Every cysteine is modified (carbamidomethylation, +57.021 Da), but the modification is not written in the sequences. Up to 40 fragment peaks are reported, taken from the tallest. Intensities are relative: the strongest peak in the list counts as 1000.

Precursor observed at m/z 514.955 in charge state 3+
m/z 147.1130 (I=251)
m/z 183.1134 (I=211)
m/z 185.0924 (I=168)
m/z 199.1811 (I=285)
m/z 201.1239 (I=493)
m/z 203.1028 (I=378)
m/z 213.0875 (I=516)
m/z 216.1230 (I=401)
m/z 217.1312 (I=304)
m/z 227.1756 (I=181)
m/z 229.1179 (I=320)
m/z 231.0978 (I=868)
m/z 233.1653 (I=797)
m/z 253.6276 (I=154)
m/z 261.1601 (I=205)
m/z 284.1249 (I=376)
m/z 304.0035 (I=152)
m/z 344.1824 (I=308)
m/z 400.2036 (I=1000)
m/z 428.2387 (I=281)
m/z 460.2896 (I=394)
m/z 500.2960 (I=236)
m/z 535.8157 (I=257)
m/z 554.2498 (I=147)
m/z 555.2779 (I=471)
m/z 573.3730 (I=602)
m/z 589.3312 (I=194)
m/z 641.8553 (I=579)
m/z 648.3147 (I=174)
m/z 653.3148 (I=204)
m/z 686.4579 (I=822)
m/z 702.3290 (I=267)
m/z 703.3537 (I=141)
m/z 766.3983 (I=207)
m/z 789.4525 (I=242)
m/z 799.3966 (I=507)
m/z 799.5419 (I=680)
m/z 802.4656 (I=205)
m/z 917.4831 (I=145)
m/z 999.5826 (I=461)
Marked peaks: [(147.1130, "y1"), (233.1653, "a2"), (261.1601, "b2"), (284.1249, "internal-PDA"), (428.2387, "y12 3+"), (460.2896, "y4"), (500.2960, "y9 2+"), (535.8157, "y10 2+"), (589.3312, "y5"), (641.8553, "y12 2+"), (789.4525, "y7"), (999.5826, "y9")]
Possible peptides: {"LFPDAPLSLEANKK": "99%"}
Mods: none
Monoisotopic mass: 1541.8453 Da
Matched intensity: 29%
Bonds covered: 7 of 13
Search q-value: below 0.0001
From protein: Interleukin enhancer binding factor 3 (ILF3, F1MMA0)
Protein positions: 588-601
Species: Bos taurus
Neutral mass: 1541.843 Da
Probably co-isolated: TEIIILATR (2+), giving b2 231.0978, b3 344.1824, y5 573.3730, y6 686.4579, y7 799.5419

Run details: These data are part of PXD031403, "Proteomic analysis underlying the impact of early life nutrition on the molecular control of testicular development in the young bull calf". The origin of the sample is Bos taurus. Sample details: material: testes parenchyma. For digestion, trypsin was used. Mass spectrometer: Q Exactive. Fragmentation method: HCD.